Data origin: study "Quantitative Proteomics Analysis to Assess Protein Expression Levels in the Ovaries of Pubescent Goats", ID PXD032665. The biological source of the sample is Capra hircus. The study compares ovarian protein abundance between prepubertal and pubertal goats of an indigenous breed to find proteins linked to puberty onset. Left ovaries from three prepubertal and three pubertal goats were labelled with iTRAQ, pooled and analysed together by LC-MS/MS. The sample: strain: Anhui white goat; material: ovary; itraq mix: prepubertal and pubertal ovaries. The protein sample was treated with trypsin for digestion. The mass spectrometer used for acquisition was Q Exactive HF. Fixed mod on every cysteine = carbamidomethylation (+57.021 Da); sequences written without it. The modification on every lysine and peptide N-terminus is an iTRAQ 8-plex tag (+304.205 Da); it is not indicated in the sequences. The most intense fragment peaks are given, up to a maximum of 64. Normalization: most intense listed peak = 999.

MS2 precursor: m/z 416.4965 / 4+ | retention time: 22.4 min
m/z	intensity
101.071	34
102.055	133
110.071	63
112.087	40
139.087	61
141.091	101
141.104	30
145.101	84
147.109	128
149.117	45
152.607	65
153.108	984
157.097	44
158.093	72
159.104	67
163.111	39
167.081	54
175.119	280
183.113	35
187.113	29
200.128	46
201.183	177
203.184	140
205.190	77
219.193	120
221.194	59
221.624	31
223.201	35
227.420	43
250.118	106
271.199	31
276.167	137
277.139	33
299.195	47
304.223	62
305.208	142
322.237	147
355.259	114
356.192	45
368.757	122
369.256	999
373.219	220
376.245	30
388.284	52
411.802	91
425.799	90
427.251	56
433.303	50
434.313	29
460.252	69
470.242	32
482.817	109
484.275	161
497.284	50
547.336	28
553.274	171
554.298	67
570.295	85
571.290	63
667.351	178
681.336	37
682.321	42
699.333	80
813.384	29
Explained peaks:
ion	m/z
y1 +R	175.119
y2 +T	276.167
y3 +P	373.219
y3++	187.113
y4++ +S(-18.01)	221.624
y5 +Q	570.295
y6 +E	699.333
y7 +N	813.384
b1++ +K	369.256
b2++ +L	425.799
b3++ +N	482.817
b4++ +E	547.336
y1-NH3	158.093
y3-NH3	356.192
y5-NH3	553.274
y5-NH3++	277.139
y6-H2O	681.336
y6-NH3	682.321
imm(Q)	101.071
imm(E)	102.055
imm(R-NH3)	112.087
Potential peptides: {"KLNEQS(-18.01)PTR": 0.70, "KLNE(-18.01)QSPTR": 0.10}
The fragments leave the site open.
Neutral mass: 1661.957 Da